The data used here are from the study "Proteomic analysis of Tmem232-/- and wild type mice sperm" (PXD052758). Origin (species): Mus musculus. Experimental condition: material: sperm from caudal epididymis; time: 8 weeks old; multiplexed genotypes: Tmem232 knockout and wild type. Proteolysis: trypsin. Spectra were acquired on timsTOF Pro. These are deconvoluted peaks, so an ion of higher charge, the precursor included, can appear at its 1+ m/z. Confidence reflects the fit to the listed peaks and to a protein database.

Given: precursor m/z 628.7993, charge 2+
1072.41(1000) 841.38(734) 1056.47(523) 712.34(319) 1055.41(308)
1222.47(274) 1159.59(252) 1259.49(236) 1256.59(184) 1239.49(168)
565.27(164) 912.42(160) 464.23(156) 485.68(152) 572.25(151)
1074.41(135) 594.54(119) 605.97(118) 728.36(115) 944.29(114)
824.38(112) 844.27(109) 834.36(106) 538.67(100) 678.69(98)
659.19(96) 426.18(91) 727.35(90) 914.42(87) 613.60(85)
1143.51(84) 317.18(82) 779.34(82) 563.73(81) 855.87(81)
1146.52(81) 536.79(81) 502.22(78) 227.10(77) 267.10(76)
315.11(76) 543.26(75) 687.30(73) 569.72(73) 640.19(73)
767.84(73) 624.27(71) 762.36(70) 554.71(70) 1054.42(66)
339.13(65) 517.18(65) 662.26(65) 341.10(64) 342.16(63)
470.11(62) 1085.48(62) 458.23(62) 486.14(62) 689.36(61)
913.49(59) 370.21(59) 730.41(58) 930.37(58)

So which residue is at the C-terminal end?
Arginine [R].

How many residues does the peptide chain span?
A total of 12 residues.

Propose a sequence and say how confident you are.
LSGSAEFTGMTR
Confidence: 0.99

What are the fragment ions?
464.23 is y4+, 565.27 is y5+, 712.34 is y6+, 841.38 is y7+, 912.42 is y8+, 1056.47 is y10+, 1143.51 is y11+, 572.25 is y11++, 1256.59 is precursor+

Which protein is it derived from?
Probable leucine--tRNA ligase, mitochondrial (Lars2, Q8VDC0), residues 407 to 418.